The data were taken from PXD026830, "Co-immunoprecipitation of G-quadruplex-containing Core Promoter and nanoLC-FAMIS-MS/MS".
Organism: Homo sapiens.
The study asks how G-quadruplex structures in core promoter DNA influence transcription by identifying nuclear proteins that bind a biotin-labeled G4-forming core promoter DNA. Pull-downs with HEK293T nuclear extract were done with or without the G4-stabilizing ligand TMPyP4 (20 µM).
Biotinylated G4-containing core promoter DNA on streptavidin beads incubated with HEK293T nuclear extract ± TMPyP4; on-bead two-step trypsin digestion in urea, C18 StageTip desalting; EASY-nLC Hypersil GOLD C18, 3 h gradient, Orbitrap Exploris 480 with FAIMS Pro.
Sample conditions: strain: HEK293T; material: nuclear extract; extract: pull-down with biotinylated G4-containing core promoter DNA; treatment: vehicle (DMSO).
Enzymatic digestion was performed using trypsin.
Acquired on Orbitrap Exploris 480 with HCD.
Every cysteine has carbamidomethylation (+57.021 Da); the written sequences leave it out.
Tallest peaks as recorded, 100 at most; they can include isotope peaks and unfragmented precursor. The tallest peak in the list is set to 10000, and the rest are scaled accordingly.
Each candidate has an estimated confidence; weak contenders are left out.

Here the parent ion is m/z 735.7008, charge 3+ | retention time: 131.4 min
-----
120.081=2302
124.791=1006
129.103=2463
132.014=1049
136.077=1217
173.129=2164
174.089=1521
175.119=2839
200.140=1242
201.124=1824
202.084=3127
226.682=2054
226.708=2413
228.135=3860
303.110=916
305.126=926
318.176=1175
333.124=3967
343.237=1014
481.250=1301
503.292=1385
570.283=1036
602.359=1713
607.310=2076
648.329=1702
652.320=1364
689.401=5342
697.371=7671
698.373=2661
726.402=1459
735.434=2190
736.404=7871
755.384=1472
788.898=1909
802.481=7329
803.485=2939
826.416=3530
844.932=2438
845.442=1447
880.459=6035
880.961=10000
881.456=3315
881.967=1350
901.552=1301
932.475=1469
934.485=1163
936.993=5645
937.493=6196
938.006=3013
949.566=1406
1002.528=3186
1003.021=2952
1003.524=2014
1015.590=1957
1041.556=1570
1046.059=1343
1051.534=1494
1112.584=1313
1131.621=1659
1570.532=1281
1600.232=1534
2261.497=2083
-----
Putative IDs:
- NSMIALVDNLASKEPYYVR and a sodium ion in place of a proton (+21.982 Da), position not fixed by the fragments (prob. 0.90)
Protein: Unconventional myosin-Id (MYO1D, O94832)
Peak identities: 880.961 = y15^2+i, 697.371 = y5, 937.493 = y16^2+i, 880.459 = y15^2, 936.993 = y16^2, 333.124 = b3, 826.416 = y6, 881.456 = y15^2+2i, 1002.528 = y17^2, 202.084 = b2, 1003.021 = y17^2+i, 175.119 = y1, 698.373 = y5+i, 844.932 = y14^2, 1003.524 = y17^2+2i, 1041.556 = y8, 174.089 = a2, 1112.584 = y9, 136.077 = immonium Y, 305.126 = a3